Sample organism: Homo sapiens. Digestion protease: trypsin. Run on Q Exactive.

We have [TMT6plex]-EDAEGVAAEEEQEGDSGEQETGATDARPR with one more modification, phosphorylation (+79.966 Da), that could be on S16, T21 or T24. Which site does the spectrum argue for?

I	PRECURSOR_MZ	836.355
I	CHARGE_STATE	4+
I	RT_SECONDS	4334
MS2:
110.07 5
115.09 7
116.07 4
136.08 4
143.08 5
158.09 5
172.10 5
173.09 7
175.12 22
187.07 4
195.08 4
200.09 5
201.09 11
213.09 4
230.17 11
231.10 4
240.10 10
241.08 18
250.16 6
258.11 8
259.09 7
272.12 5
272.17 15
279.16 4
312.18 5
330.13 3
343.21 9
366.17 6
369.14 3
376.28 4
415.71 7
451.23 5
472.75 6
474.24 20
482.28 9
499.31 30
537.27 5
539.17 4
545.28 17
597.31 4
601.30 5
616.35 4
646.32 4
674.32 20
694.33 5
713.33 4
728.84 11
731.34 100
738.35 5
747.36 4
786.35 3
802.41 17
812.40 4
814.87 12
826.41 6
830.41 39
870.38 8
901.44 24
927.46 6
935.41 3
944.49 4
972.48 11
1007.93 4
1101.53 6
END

The ion evidence from y9^2 at 472.75, y11^2 at 601.30 and y13^2 at 694.33 matches a modified S16 and not a modification on T21. Ion evidence (y9^2 at 472.75, y11^2 at 601.30 and y13^2 at 694.33) fits S16, not T24. site: S16 | peptide: [TMT6plex]-EDAEGVAAEEEQEGDS[Phospho]GEQETGATDARPR.

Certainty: 99%
Annotated peaks: 731.34 b5 | 830.41 b6 | 499.31 y4 | 901.44 b7 | 175.12 y1 | 474.24 b2 | 674.32 b4 | 241.08 int. EE-18 | 545.28 b3 | 802.41 a6 | 272.17 y2 | 814.87 y16-98^2 | 972.48 b8 | 201.09 int. AE | 230.17 whole tag | 728.84 y14-98^2 | 240.10 int. EQ-18 | 482.28 y4-17 | 258.11 int. EQ | 173.09 int. AT | 259.09 int. EE | 115.09 int. AA-28 | 1101.53 b9 | 472.75 y9^2 | 250.16 y4^2 | 927.46 y9-17 | 826.41 y8-17 | 601.30 y11^2 | 694.33 y13^2 | 158.09 y1-17 | 143.08 int. AA | 272.12 int. AAE | 537.27 y10^2 | 812.40 b6-18 | 231.10 int. ET | 1007.93 y19-98^2 | 597.31 y5-17 | 944.49 y9 | 213.09 int. ET-18 | 646.32 a4 | 187.07 int. DA | 713.33 b5-18 | 330.13 int. AEE | 786.35 y15-98^2